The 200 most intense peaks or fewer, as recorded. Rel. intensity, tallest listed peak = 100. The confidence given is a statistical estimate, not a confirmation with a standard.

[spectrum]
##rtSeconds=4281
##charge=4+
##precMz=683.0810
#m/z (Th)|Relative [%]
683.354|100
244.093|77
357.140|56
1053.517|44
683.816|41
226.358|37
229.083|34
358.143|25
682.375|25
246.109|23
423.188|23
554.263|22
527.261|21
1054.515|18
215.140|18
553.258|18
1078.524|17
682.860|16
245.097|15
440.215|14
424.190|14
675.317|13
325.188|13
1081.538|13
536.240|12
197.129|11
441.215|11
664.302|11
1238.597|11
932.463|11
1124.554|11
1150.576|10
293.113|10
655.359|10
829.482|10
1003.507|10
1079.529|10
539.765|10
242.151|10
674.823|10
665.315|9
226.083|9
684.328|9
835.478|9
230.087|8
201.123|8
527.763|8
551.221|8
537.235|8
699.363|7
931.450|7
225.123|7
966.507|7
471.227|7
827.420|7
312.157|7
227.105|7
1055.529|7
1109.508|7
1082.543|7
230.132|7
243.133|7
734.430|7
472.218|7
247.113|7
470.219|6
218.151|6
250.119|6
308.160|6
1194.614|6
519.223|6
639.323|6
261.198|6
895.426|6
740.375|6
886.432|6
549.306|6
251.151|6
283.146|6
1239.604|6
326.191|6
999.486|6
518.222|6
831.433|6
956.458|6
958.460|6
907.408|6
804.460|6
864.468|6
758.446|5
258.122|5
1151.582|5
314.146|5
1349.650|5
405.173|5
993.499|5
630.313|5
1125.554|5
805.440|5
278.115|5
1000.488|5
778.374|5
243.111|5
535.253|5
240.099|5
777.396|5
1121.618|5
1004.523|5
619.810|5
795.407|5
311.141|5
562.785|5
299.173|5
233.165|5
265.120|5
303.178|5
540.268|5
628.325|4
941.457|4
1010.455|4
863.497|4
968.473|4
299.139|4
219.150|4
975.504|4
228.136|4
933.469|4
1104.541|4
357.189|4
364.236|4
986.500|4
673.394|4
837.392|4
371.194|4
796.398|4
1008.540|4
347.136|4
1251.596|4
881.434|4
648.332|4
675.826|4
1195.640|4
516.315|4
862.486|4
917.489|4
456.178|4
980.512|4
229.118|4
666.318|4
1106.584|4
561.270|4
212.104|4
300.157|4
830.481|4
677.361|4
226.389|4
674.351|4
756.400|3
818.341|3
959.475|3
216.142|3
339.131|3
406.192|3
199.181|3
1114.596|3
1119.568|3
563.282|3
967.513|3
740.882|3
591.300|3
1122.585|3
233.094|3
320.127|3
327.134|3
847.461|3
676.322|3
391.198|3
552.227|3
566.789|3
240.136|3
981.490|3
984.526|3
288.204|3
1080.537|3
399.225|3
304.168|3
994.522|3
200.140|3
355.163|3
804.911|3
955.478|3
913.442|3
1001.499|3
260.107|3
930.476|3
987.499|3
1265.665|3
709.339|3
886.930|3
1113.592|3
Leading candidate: ALNYSVFYYEIQNAPEQAC(cam)HLAK
Probability correct: 99%
Runners-up: nothing close
Modifications: carbamidomethylation on C19 | Formula: C124H181N31O37S | Precursor mass error: -0.2 ppm | Intensity explained: 19% | Cleavages seen: 13 of 22 | Source protein: 14-3-3 protein gamma (YWHAG, P61981) | Residues: 176-198 | Species: Homo sapiens | Observed mass: 2728.295 Da | Specificity: one end was not made by the enzyme | Stretches of unproven order: A1-N3, Y4-V6, Y9-E10, I11-Q12, C19-L21, A22-K23
Fragment annotation: y9+ (1053.517); y10-NH3++ (554.263); y9++ (527.261); y9+ isotope (1054.515); y12-NH3++ (675.317); y11+ (1238.597); y10+ (1124.554); y12-H2O++ (674.823); y2-NH3+ (201.123); y9++ isotope (527.763); y6+ (699.363); y7+ (827.420); y8-NH3++ (470.219); y2+ (218.151); y13++ (740.375); y15++ (886.432); y11+ isotope (1239.604); y8+ (956.458); b8+ (958.460); int. QNA (314.146); y12-NH3+ (1349.650); y10+ isotope (1125.554); b7-NH3+ (778.374); b7-H2O+ (777.396); y11++ (619.810); b7+ (795.407); y10++ (562.785); b3+ (299.173); y5+ (628.325); b8-NH3+ (941.457); int. EIQ (371.194); b6+ (648.332); int. YYE (456.178); y10++ isotope (563.282); y13++ isotope (740.882); int. LNY (391.198); y2-H2O+ (200.140); int. PEQ (355.163); a8+ (930.476); y15++ isotope (886.930)

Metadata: Sample origin: Homo sapiens. Experimental condition: strain: MCF7; material: cells; extract: pan-14-3-3 immunoprecipitation. Proteolysis was carried out with trypsin. Measured on Orbitrap Exploris 480 (HCD).